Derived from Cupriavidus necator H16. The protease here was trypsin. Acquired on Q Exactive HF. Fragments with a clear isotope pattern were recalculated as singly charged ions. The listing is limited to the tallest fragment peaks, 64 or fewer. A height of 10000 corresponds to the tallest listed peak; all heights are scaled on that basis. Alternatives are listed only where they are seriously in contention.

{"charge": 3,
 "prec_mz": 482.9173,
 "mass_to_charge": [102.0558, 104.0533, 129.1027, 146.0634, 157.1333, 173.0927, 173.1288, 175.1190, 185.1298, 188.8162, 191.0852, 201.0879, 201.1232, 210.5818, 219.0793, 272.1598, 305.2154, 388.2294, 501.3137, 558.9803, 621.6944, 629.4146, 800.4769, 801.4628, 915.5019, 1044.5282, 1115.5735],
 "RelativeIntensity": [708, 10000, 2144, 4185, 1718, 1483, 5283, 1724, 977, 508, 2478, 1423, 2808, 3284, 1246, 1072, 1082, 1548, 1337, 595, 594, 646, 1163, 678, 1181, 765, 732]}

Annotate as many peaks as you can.
102.0558 (Imm-E) | 104.0533 (Imm-M) | 157.1333 (internal LA-CO) | 173.0927 (internal AE-CO) | 173.1288 (internal SL-CO) | 175.1190 (y1) | 185.1298 (internal LA) | 191.0852 (a2) | 201.0879 (internal AE) | 201.1232 (internal SL) | 219.0793 (b2) | 272.1598 (internal SLA) | 388.2294 (y3) | 501.3137 (y4) | 629.4146 (y5) | 800.4769 (y7) | 915.5019 (y8) | 1044.5282 (y9) | 1115.5735 (y10)

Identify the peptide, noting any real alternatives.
{"MSLAEDGNKLNVR": "99%"}

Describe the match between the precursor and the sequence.
The computed m/z is 482.9172; the error is therefore +0.3 ppm.

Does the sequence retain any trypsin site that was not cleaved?
The missed-cleavage count is 1, with no cut after K9.